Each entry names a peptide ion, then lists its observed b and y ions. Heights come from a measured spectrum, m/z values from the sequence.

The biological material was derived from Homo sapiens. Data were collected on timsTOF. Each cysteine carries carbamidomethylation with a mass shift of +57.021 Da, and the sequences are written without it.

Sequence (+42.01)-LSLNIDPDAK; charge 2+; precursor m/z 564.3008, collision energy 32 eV
430.2296;999 (y4)
545.2566;694 (y5)
470.2609;664 (b4)
981.4888;658 (b9)
772.3835;564 (y7)
910.4517;335 (b8)
658.3406;317 (y6)
885.4677;212 (y8)
972.4996;165 (y9)

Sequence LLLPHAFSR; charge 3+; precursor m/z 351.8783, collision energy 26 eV
480.2565;999 (y4)
309.1613;513 (y5²⁺)
357.6877;500 (y6²⁺)
409.2194;463 (y3)
617.3154;340 (y5)
714.3682;236 (y6)

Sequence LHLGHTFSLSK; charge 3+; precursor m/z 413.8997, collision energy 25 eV
434.2609;999 (y4)
234.1448;972 (y2)
563.8038;841 (y10²⁺)
410.2216;787 (y7²⁺)
403.7190;773 (b7²⁺)
495.2744;671 (y9²⁺)
558.3147;664 (b5)
447.2350;561 (b8²⁺)
893.4628;547 (b8)
682.3770;500 (y6)
581.3293;410 (y5)
876.4574;335 (y8)
989.5414;274 (y9)

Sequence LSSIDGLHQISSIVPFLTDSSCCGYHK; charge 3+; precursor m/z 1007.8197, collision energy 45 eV
786.3345;999 (y13²⁺)
619.8224;949 (b12²⁺)
686.3719;688 (b7)
998.3818;630 (y8)
1113.4088;403 (y9)
1327.5405;403 (y11)
1214.4565;369 (y10)
951.4894;277 (b9)

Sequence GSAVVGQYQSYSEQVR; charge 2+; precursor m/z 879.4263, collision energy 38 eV
868.4159;999 (y7)
414.2347;874 (b5)
315.1663;777 (b4)
471.2562;731 (b6)
216.0979;645 (b3)
890.4366;645 (b9)
274.1874;525 (y2)
781.3839;514 (y6)
599.3148;502 (b7)
977.4687;491 (b10)
996.4745;382 (y8)
1443.6863;354 (y12)
762.3781;348 (b8)
402.2459;342 (y3)
1287.5964;342 (y10)
618.3206;308 (y5)
1159.5378;274 (y9)
1344.6179;245 (y11)
531.2885;240 (y4)
1484.6652;234 (b14)
1356.6067;228 (b13)
1140.5320;217 (b11)

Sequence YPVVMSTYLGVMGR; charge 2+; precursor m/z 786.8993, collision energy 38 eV
778.3804;999 (b7)
896.4659;848 (y8)
459.2602;820 (b4)
590.3007;792 (b5)
632.3549;650 (y6)
1114.5383;650 (y10)
519.2708;641 (y5)
941.4437;631 (b8)
261.1234;556 (b2)
677.3327;519 (b6)
1213.6068;509 (y11)
1312.6752;452 (y12)
795.4182;405 (y7)
983.4979;349 (y9)
360.1918;254 (b3)
1210.6177;226 (b11)

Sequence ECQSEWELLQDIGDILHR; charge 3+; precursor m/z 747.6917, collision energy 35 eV
976.4973;999 (y16²⁺)
912.4680;906 (y15²⁺)
938.5054;828 (y8)
290.0805;677 (b2)
533.7856;661 (y9²⁺)
710.3944;614 (y6)
312.1779;579 (y2)
355.7008;579 (y6²⁺)
590.3276;498 (y10²⁺)
1056.5126;404 (y17²⁺)
868.9520;389 (y14²⁺)
538.3460;365 (y4)
804.4307;354 (y13²⁺)
1066.5640;330 (y9)
949.3356;299 (b7)
653.3729;288 (y5)
711.3910;268 (y12²⁺)
634.2137;249 (b5)
823.4785;241 (y7)
418.1391;214 (b3)
1062.4197;187 (b8)
1292.7321;183 (y11)
425.2619;179 (y3)
646.8697;171 (y11²⁺)
1607.8540;148 (y13)
820.2930;120 (b6)
1179.6481;113 (y10)

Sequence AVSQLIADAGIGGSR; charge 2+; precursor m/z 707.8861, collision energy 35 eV
916.4847;999 (y10)
803.4006;764 (y9)
319.1725;600 (y3)
612.3715;548 (b6)
499.2875;544 (b5)
617.3365;473 (y7)
489.2780;436 (y5)
386.2034;373 (b4)
546.2994;343 (y6)
798.4356;306 (b8)
926.4942;294 (b10)
376.1939;287 (y4)
683.4086;224 (b7)
732.3635;198 (y8)
1029.5687;194 (y11)
1244.6593;145 (y13)
869.4727;138 (b9)
1157.6273;123 (y12)

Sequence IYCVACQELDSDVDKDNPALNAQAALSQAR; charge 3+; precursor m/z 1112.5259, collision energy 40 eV
374.2146;999 (y3)
574.3307;910 (y5)
1013.4301;799 (b17²⁺)
1310.7175;792 (y13)
655.8624;755 (y13²⁺)
1346.1049;725 (b24²⁺)
915.5007;703 (y9)
1365.1434;540 (y25²⁺)
1221.0988;525 (y23²⁺)
1246.5570;511 (b22²⁺)
1252.5337;496 (b10)
1154.0170;481 (b20²⁺)
536.2537;474 (b4)
645.3679;459 (y6)
437.1853;429 (b3)
246.1561;422 (y2)
895.3801;377 (b7)
767.3215;363 (b6)
1142.6277;355 (y11)
1156.5775;348 (y22²⁺)
461.2467;340 (y4)
716.4050;326 (y7)
1211.0385;289 (b21²⁺)
1029.5436;229 (y10)
1438.1655;200 (b26²⁺)

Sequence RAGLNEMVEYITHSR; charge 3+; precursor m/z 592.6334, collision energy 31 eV
500.2576;999 (y4)
776.4050;312 (y6)
638.8214;276 (b11²⁺)
871.4454;235 (b8)
568.2819;230 (y9²⁺)
436.2263;202 (b8²⁺)
905.4476;169 (y7)
500.7477;151 (b9²⁺)
453.2274;147 (y7²⁺)
613.3416;147 (y5)
250.6324;139 (y4²⁺)
772.3770;135 (b7)
398.2510;133 (b4)
1000.4880;121 (b9)
502.7616;118 (y8²⁺)
641.3365;107 (b6)
399.2099;95 (y3)
774.8774;86 (y13²⁺)
512.2939;79 (b5)
1004.5160;61 (y8)
1163.5514;44 (b10)

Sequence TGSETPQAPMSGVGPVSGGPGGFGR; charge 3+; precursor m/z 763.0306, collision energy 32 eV
522.7647;999 (y12²⁺)
772.3472;793 (b8)
494.2540;661 (y11²⁺)
791.3795;437 (y9)
295.6559;378 (y6²⁺)
396.1934;345 (y9²⁺)
476.1987;323 (b5)
644.3256;323 (y15²⁺)
704.3475;301 (y8)
758.3723;293 (y17²⁺)
1300.5837;291 (b14)
906.4465;286 (y20²⁺)
1496.7050;266 (b16)
600.8096;259 (y14²⁺)
701.3101;246 (b7)
493.2518;244 (y5)
987.5007;239 (y11)
1044.5221;239 (y12)
246.1084;221 (b3)
1143.5906;221 (y13)
590.3045;219 (y6)
1144.4939;214 (b12)
375.1510;206 (b4)
890.4479;181 (y10)
956.9703;181 (y21²⁺)
1243.5624;171 (b13)
572.2989;169 (y13²⁺)
647.3260;159 (y7)
232.1404;152 (y2)
1000.4404;149 (b10)
573.2515;139 (b6)
1021.4916;134 (y22²⁺)
793.8908;124 (y18²⁺)
869.4000;112 (b9)
1093.5184;92 (y24²⁺)
379.2088;85 (y3)
1087.4724;85 (b11)

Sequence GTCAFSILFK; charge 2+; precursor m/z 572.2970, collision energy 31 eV
754.4498;999 (y6)
294.1812;637 (y2)
407.2653;491 (y3)
607.3813;391 (y5)
825.4869;362 (y7)
985.5176;345 (y8)
997.4811;310 (b9)
319.1071;269 (b3)
520.3494;257 (y4)

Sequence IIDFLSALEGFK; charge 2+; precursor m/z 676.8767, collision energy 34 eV
751.3985;999 (y7)
1126.5779;743 (y10)
864.4825;357 (y8)
593.3293;270 (y5)
664.3665;268 (y6)
1011.5510;264 (y9)
342.2024;223 (b3)
602.3548;182 (b5)
489.2708;173 (b4)
760.4240;122 (b7)
227.1754;121 (b2)
1239.6620;112 (y11)
1002.5506;95 (b9)
1059.5721;86 (b10)
294.1812;84 (y2)
351.2027;64 (y3)
480.2453;64 (y4)
873.5081;54 (b8)

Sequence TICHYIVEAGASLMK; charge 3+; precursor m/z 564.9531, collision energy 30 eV
675.2919;999 (b5)
394.6916;819 (b6²⁺)
905.4761;552 (y9)
508.7471;537 (b8²⁺)
739.8602;513 (y13²⁺)
549.3065;482 (y5)
806.4077;443 (y8)
788.3760;431 (b6)
659.8448;427 (y12²⁺)
512.2286;411 (b4)
677.3651;392 (y7)
478.2694;321 (y4)
606.3279;321 (y6)
608.2950;270 (b11²⁺)
887.4444;270 (b7)
572.7764;192 (b10²⁺)
1018.5601;141 (y10)
1181.6234;121 (y11)
1016.4870;118 (b8)